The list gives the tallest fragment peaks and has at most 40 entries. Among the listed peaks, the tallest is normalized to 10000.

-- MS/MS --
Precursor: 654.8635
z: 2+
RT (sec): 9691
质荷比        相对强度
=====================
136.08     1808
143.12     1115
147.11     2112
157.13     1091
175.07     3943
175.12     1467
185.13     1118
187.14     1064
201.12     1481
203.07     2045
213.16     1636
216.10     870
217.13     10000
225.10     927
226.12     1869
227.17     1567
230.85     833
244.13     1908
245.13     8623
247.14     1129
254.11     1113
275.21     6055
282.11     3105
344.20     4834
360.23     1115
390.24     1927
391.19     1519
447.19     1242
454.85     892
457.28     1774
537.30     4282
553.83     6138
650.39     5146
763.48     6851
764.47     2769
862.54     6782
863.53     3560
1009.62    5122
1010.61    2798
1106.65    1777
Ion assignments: 147.11: y1+ +K, 275.21: y2+ +K, 390.24: y3+ +D, 537.30: y4+ +F, 650.39: y5+ +L, 763.48: y6+ +L, 862.54: y7+ +V, 1009.62: y8+ +F, 1106.65: y9+ +P, 553.83: y9++, 203.07: b2+ +DS, 447.19: b4+ +PF, 282.11: b3-H2O+, 175.07: a2+, 213.16: int. VL, 217.13: int. PF-CO, 227.17: int. LL, 244.13: int. DK, 245.13: int. PF, 247.14: int. FV, 344.20: int. PFV, 360.23: int. FVL, 457.28: int. PFVL
Sequences that fit:
#1 DSPFVLLFDKK - 99%
Mods: none; Chemical formula: C63H97N13O17; Monoisotopic mass: 1307.7125 Da; Precursor error: -0.1 ppm; Share of listed intensity explained: 77%; Bonds covered: 9 of 10; Species: Cupriavidus metallidurans; Precursor neutral mass: 1307.712 Da

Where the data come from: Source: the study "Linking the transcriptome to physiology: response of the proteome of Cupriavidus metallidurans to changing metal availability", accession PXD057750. In terms of species, the sample is from Cupriavidus metallidurans CH34. Sample conditions: medium: Tris-buffered mineral salt medium with sodium gluconate. The peptides result from digestion with trypsin. How were the spectra acquired? On Orbitrap Exploris 480, using HCD.